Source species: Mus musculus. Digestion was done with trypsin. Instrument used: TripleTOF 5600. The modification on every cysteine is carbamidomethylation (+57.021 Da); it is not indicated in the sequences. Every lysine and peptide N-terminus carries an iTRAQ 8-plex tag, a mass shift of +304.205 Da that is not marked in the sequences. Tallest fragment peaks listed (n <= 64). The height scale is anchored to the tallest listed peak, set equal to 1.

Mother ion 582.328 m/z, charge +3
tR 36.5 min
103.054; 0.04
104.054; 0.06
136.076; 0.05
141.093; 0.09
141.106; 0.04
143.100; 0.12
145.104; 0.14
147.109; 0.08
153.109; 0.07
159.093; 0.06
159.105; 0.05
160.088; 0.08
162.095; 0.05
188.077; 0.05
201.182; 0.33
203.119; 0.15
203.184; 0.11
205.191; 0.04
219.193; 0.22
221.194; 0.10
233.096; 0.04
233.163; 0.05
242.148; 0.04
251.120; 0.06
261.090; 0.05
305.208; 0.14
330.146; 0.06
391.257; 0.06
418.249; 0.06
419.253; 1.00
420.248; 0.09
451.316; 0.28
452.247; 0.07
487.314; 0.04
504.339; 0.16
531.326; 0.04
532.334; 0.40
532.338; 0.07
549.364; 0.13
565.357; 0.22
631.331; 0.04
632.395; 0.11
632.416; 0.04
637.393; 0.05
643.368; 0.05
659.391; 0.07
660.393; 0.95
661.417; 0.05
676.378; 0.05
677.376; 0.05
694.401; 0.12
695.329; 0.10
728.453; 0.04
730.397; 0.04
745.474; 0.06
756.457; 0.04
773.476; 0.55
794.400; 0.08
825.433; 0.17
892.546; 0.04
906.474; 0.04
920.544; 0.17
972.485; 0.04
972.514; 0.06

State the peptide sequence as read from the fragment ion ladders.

Since the precursor at m/z 582.328 has charge 3+, its neutral mass is 1743.962 Da.

y series, C-terminal end first, starting from the mass of water plus a proton (19.018):
y1 451.316: +432.298 = K(+304.21)
y2 565.357: +114.041 = N
y3 694.401: +129.044 = E
y4 825.433: +131.032 = M
y5 972.514: +147.081 = F
Interval from the last y ion to the full peptide (MH+): 772.46 = a gap that this step does not resolve

b fragments, read from the N-terminus, starting with one proton (1.007):
b1 419.253: +418.246 = N with the terminal +304.21
b2 532.338: +113.085 = L/I
b3 660.393: +128.055 = Q
b4 773.476: +113.083 = L/I
b5 920.544: +147.068 = F

NLQLFMENK is the matched peptide, and its calculated mass is 1743.980 Da. The mass differences alone cannot distinguish L from I.

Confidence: confident, 99%
Fragment assignments:
imm. M 104.054
internal ME-CO 233.096
internal LQ 242.148
internal ME 261.090
whole tag 305.208
a1 391.257
b1 419.253
y1 451.316
a2 504.339
b2 532.338
y2 565.357
a3 632.395
b3-NH3 643.368
b3 660.393
y3-NH3 677.376
y3 694.401
b4-NH3 756.457
b4 773.476
y4 825.433
a5 892.546
b5 920.544
y5 972.514